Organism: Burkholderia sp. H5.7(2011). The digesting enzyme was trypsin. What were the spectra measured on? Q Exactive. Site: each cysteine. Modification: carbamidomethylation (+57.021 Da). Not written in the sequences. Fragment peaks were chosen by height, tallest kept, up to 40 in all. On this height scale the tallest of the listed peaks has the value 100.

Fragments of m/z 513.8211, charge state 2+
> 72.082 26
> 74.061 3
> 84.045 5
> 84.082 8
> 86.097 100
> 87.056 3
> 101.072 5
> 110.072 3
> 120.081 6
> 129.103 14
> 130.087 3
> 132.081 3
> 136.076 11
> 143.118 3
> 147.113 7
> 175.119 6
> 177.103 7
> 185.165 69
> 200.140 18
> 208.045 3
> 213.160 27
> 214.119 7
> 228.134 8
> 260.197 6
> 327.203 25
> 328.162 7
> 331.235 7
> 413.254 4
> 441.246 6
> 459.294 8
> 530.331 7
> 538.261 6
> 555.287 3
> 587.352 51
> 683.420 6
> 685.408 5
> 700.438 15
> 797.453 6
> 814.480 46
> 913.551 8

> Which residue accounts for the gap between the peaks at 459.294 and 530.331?
It works out to 71.037, which fits alanine (A) (residue mass 71.037).

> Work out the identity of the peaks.
72.08 [imm(V)]; 84.08 [imm(K-NH3)]; 86.10 [imm(L/I)]; 87.06 [imm(N)]; 129.10 [y1-H2O]; 130.09 [y1-NH3]; 147.11 [y1]; 185.17 [a2]; 200.14 [NI-CO internal]; 213.16 [b2]; 214.12 [VN internal]; 228.13 [NI internal]; 260.20 [y2]; 327.20 [b3]; 331.24 [y3]; 459.29 [y5]; 530.33 [y6]; 587.35 [y7]; 700.44 [y8]; 797.45 [y9-NH3]; 814.48 [y9]; 913.55 [y10]

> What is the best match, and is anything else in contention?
{"IVNIGAGAALK": "near certain"}

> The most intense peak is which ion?
The peak at m/z 86.097 is imm(L/I): the immonium ion of leucine or isoleucine.